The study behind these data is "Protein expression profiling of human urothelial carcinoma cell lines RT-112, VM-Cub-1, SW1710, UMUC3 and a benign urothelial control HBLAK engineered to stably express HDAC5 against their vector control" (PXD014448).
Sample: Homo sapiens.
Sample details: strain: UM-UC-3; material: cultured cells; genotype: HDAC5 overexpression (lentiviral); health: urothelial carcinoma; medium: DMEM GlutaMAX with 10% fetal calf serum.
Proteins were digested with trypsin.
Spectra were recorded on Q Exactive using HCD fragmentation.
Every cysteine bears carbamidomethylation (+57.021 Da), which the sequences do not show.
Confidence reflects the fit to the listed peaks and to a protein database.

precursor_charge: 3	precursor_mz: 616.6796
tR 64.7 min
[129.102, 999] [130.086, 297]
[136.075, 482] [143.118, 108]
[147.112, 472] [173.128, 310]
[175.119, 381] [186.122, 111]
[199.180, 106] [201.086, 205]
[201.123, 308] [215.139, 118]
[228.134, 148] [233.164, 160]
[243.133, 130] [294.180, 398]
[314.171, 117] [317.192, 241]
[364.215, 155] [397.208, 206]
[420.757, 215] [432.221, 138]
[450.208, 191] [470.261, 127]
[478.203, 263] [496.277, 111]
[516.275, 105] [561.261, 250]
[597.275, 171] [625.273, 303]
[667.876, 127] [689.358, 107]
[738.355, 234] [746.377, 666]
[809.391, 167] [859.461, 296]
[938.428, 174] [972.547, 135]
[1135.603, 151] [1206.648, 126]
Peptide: (ac)-ASLTVKAYLLGKEDAAR, 99%
Molecular formula: C82H138N22O26; Calculated monoisotopic mass: 1847.0153 Da; Intensity explained: 39%; Cleavages seen: 13 of 16; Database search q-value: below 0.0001; Taxon: Homo sapiens; Observed mass: 1847.017 Da
Interpreted peaks:
y7 746.377
Imm-Y 136.075
y1 175.119
y8 859.461
y5 561.261
y3 317.192
b4-H2O 397.208
b2 201.086
y10 1135.603
y4 432.221
y9 972.547
y12^2 667.876
y11 1206.648
b3 314.171
b5-H2O 496.277
y6 689.358